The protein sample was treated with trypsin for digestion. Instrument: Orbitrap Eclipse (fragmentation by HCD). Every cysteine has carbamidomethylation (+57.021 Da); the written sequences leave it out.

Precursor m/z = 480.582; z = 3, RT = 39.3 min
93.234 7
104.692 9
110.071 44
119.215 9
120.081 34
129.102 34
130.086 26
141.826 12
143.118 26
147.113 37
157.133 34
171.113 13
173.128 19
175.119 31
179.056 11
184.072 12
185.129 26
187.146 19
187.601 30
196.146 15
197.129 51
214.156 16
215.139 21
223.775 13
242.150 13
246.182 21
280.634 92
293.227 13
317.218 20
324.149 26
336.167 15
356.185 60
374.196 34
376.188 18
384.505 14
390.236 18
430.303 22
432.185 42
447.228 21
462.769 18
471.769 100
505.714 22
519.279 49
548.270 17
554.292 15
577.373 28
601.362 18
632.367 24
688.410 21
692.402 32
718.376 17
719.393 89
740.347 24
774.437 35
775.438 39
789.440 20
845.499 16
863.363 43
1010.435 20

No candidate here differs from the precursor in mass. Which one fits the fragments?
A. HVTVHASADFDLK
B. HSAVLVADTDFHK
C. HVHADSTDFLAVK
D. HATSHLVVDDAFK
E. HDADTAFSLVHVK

C - HVHADSTDFLAVK.

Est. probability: 99%
Peak identities: imm. H = 110.071, imm. F = 120.081, y1-H2O = 129.102, y1-NH3 = 130.086, int AV-CO = 143.118, y1 = 147.113, int LA-CO = 157.133, int AV = 171.113, int LA = 185.129, b3 2+ = 187.601, y2 = 246.182, b5 2+ = 280.634, y3 = 317.218, b6 2+ = 324.149, b3-H2O = 356.185, b3 = 374.196, int DFL = 376.188, y4 = 430.303, b8 2+ = 432.185, int DFLA = 447.228, b9 2+ = 505.714, y5 = 577.373, y6 = 692.402, y7-H2O = 775.438, b8 = 863.363, b9 = 1010.435